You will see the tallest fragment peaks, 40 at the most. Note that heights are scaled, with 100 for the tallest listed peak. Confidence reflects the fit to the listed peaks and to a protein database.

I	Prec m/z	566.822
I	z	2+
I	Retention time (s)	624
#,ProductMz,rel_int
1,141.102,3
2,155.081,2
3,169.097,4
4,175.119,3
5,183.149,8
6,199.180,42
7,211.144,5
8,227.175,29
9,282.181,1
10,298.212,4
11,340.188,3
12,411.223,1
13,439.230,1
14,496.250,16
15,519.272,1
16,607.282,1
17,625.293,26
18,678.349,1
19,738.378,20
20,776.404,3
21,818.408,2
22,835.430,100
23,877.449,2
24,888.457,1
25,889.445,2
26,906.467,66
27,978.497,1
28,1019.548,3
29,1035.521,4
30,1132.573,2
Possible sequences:
- LIAPLEGYTR	99%
Modifications: none
Theoretical neutral mass: 1131.6288 Da
Share of listed intensity explained: 95%
Backbone bonds with an ion: 8 of 9
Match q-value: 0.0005
Observed mass: 1131.629 Da
Residues the ladder does not order: Y8-T9
Matched peaks: int. AP-CO = 141.10; int. AP = 169.10; y1+ = 175.12; int. PL-CO = 183.15; a2+ = 199.18; int. PL = 211.14; b2+ = 227.18; int. IAP = 282.18; b3+ = 298.21; int. PLE = 340.19; int. APLE = 411.22; y3+ = 439.23; y4+ = 496.25; y5-H2O+ = 607.28; y5+ = 625.29; y6+ = 738.38; y7-NH3+ = 818.41; y7+ = 835.43; y8-H2O+ = 888.46; y8-NH3+ = 889.45; y8+ = 906.47; y9+ = 1019.55

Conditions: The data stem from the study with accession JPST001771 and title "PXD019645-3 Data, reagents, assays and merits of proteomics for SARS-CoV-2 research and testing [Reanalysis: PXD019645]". Peptides were produced with trypsin as the protease. The data come from Orbitrap Fusion Lumos.